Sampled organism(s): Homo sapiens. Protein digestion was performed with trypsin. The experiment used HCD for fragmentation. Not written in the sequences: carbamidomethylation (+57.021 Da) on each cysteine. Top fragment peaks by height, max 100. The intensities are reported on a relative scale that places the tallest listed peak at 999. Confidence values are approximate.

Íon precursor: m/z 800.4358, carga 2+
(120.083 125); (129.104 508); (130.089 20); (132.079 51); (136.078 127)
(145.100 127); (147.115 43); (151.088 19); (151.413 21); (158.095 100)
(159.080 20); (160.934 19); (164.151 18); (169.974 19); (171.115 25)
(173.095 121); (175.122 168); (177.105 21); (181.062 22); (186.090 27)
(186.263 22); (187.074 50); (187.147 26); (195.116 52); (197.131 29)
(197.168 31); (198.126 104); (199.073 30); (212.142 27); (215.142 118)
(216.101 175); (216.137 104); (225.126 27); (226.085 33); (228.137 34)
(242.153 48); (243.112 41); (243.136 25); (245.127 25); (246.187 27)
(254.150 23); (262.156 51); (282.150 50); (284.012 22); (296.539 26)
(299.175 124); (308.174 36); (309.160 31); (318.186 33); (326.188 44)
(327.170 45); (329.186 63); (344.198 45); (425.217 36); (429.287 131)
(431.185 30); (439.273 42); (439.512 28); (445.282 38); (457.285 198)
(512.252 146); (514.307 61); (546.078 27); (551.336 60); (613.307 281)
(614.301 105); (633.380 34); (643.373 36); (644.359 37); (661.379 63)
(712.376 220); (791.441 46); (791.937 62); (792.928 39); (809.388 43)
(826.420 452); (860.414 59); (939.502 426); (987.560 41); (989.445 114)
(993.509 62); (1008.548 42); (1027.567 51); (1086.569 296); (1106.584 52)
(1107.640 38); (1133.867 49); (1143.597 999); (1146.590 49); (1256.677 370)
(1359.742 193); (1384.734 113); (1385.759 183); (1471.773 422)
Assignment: KSQLGFLNVTSYSR
Estimated confidence: secure, 99%
Modified residues: none; Chemical formula: C71H114N20O22; Explained intensity: 67%; Bonds covered: 13 of 13; Protein: DDB1- and CUL4-associated factor 4-like protein 1 (DCAF4L1, Q3SXM0)
Peak labels: F immonium at 120.083, Y immonium at 136.078, y1-NH3 at 158.095, internal LG at 171.115, y1 at 175.122, b2-H2O at 198.126, internal SQ at 216.101, b2 at 216.137, internal LN at 228.137, internal QL at 242.153, y2-NH3 at 245.127, y2 at 262.156, internal QLG at 299.175, internal LGF at 318.186, b3-H2O at 326.188, b3-NH3 at 327.170, internal SQL at 329.186, b3 at 344.198, y3 at 425.217, a4 at 429.287, b4-H2O at 439.273, b4 at 457.285, y4 at 512.252, b5 at 514.307, y5 at 613.307, a6 at 633.380, b6-H2O at 643.373, b6-NH3 at 644.359, b6 at 661.379, y6 at 712.376, prec-H2O²⁺ at 791.441, prec-NH3²⁺ at 791.937, y7-NH3 at 809.388, y7 at 826.420, y8 at 939.502, b9 at 987.560, y9 at 1086.569, y10 at 1143.597, y11 at 1256.677, y12 at 1384.734, y13 at 1471.773